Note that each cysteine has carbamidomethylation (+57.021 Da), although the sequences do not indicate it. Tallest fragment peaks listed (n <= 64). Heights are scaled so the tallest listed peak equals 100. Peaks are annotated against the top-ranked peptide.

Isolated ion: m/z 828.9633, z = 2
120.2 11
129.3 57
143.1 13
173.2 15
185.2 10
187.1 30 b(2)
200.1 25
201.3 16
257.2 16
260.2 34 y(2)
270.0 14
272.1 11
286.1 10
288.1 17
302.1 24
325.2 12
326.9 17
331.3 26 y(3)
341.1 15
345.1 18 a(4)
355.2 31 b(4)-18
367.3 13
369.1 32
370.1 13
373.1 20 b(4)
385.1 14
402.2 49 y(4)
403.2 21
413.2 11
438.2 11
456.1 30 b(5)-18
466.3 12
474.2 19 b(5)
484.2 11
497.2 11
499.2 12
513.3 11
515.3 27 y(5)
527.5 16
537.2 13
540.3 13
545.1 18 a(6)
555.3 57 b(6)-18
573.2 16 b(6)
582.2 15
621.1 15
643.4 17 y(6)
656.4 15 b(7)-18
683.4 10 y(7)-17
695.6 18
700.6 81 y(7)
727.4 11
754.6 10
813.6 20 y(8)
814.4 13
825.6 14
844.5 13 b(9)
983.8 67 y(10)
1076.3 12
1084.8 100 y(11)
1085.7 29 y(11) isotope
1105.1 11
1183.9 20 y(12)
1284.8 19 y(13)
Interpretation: ADGETVTGLIGQLAAKL [99%]
Elemental formula: C72H125N19O25 | Calculated mass: 1655.9094 Da | Mass error: +1.6 ppm | Cleavages seen: 12 of 16 | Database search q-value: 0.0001 | Order not shown by the fragments: A1-D2, G3-E4, G8-L9, K16-L17

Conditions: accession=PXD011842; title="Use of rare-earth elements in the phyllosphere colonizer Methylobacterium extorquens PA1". Sample origin: Methylorubrum extorquens PA1. Sample details: strain: PA1; material: bacterial cells. The protein sample was treated with trypsin for digestion. Instrument: Orbitrap Fusion, HCD. Fragment m/z values are accurate only to about 0.5.